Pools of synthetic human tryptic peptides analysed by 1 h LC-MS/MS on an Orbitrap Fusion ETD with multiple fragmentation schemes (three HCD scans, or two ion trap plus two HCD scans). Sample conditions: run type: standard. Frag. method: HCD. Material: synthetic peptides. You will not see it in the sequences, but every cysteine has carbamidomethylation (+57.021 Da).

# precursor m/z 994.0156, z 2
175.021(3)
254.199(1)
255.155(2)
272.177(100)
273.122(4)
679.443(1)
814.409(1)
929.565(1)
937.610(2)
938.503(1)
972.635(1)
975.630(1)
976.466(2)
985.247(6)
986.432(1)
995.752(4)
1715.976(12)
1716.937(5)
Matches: {"LSSLTGAPGTTAVSSNRDPR": "tentative"}
Observed mass: 1986.017 Da
Peak identities: y2 (272.177)